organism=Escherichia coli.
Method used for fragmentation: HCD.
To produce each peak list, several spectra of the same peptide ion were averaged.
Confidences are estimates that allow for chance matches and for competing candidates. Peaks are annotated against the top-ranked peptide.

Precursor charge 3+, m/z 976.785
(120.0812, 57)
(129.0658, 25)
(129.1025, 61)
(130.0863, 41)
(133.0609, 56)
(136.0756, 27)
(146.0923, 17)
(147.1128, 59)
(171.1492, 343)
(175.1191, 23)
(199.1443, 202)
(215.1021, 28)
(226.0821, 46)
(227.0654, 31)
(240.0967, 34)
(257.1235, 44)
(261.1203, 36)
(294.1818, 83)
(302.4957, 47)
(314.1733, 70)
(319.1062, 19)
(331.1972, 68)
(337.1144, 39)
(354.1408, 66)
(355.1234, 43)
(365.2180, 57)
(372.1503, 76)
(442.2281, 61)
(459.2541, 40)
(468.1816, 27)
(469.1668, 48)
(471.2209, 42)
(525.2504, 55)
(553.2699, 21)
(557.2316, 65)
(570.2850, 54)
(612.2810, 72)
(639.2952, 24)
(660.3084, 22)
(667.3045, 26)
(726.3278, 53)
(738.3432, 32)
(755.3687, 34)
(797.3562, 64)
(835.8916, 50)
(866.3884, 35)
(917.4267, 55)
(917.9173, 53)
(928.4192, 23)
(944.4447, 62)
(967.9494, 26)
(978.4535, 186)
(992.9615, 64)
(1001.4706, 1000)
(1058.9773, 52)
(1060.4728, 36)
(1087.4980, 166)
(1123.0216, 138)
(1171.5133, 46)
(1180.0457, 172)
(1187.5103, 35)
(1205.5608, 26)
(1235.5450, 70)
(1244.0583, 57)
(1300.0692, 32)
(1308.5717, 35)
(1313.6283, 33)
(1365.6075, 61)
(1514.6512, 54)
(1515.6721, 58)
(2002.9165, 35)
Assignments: y1 +K (147.1128); y2 +F (294.1818); y3 +A (365.2180); y4 +C[Carbamidomethyl] (525.2504); y5 +S (612.2810); y6 +N (726.3278); y7 +A (797.3562); y8 +F (944.4447); y10 +EN (1187.5103); y13 +PMV (1514.6512); y14 2+ +R (835.8916); y15 2+ +Y (917.4267); y17 2+ +PA (1001.4706); y18 2+ +D (1058.9773); y19 2+ +G (1087.4980); y20 2+ +A (1123.0216); y21 2+ +N (1180.0457); y22 2+ +Q (1244.0583); y24 2+ +DQ (1365.6075); b2 +VV (199.1443); b3 +D (314.1733); b4 +Q (442.2281); b5 +Q (570.2850); b7 +NA (755.3687); b18 2+ (992.9615); y1-H2O (129.1025); y1-NH3 (130.0863); y21-NH3 2+ (1171.5133); y22-NH3 2+ (1235.5450); b5-NH3 (553.2699); b6-NH3 (667.3045); b7-NH3 (738.3432); a2 (171.1492); int(AG) (129.0658); int(VD) (215.1021); int(QQ) (257.1235); int(SC[Carbamidomethyl]A) (319.1062); int(DQQ) (372.1503); int(VDQQ) (471.2209); immonium F (120.0812); immonium Y (136.0756); y15 2+ iso1 (917.9173); y13 iso1 (1515.6721)
Best match: VVDQQNAGDPAYRPMVENFANSC[Carbamidomethyl]AFK 99%
Elemental formula: C126H190N36O41S2
Bonds covered: 20 of 25